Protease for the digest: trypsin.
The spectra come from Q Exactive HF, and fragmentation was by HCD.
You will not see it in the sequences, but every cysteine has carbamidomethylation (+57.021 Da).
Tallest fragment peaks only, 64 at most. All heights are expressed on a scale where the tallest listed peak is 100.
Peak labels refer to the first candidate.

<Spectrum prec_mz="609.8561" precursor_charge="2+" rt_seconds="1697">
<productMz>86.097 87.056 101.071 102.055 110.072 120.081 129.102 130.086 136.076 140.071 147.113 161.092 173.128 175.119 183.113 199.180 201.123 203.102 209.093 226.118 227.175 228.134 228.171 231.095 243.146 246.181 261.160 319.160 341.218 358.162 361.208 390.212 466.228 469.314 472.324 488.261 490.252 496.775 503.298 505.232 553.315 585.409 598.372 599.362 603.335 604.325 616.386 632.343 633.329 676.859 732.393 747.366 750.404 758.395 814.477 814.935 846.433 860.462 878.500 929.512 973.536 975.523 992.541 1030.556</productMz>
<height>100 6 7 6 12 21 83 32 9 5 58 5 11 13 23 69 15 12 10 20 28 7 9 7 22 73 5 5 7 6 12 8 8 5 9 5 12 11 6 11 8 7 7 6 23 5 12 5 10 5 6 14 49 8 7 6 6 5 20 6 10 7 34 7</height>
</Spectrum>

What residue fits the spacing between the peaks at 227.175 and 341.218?
Gap: 114.043 | Match: asparagine (N) | Residue mass: 114.043

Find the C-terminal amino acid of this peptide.
The residue is lysine (K).

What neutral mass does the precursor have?
Evaluating 2 × (m/z − 1.00728) gives 1217.698 Da.

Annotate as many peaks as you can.
immonium L/I 86.097
immonium N 87.056
immonium E 102.055
immonium F 120.081
y1-H2O 129.102
y1-NH3 130.086
y1 147.113
a2 199.180
b2 227.175
internal LN 228.134
y2-H2O 228.171
internal NK 243.146
y2 246.181
internal FL 261.160
b3 341.218
internal LED 358.162
y3 361.208
internal NKF 390.212
b4 469.314
y8-NH3^2+ 488.261
y4 490.252
y8^2+ 496.775
internal LNKF 503.298
internal FLED 505.232
y9^2+ 553.315
b5-H2O 598.372
y5 603.335
b5 616.386
y6-H2O 732.393
y6 750.404
y7 878.500
b8 973.536
y8-NH3 975.523
y8 992.541

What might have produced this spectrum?
LLNKFLEDVK
How sure: firm, 99%

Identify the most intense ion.
Assignment for m/z 86.097: immonium L/I, i.e. the immonium ion of leucine or isoleucine.

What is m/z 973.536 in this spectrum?
The ion at m/z 973.536 is b8, corresponding to the first 8 residues (LLNKFLED), charge 1+.

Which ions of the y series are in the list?
y1, y2, y3, y4, y5, y6, y7, y8 and y9.